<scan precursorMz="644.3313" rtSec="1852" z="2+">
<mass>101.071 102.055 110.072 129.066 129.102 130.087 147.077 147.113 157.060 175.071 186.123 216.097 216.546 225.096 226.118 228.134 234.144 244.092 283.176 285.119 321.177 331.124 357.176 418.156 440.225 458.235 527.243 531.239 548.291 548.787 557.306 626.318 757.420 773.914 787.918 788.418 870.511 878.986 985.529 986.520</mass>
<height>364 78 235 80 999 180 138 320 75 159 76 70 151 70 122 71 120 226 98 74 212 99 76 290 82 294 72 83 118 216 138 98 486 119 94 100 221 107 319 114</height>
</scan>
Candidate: SSQDLLSVHSSK
Confidence: 99%
Theoretical neutral mass: 1286.6466 Da | Matched intensity: 82% | Bond coverage: 9 of 11 | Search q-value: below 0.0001 | From protein: MKIAA0218 protein (Tatdn2, Q571H2) | Order not fixed by the main ion series: L6-S7
Ion assignments:
147.113	y1
234.144	y2
321.177	y3
458.235	y4
557.306	y5
757.420	y7
870.511	y8
985.529	y9
175.071	b2
418.156	b4
531.239	b5
129.102	y1-H2O
130.087	y1-NH3
440.225	y4-H2O
548.291	y10-H2O(2+)
548.787	y10-NH3(2+)
157.060	b2-H2O
285.119	b3-H2O
626.318	b6-H2O
147.077	a2
216.097	internal SQ
225.096	internal HS
244.092	internal QD
331.124	internal SQD
357.176	internal QDL
101.071	Q immonium
110.072	H immonium

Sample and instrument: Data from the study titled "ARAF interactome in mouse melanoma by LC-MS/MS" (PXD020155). Source organism: Mus musculus. The sample: strain: NRAS-mutated mouse melanoma cells; material: cultured melanoma cells; medium: HAM F-12 with 10% fetal bovine serum; extract: anti-ARAF immunoprecipitation, on-bead tryptic digest. Proteins were proteolysed with trypsin. Run on Q Exactive HF-X, fragmented with HCD.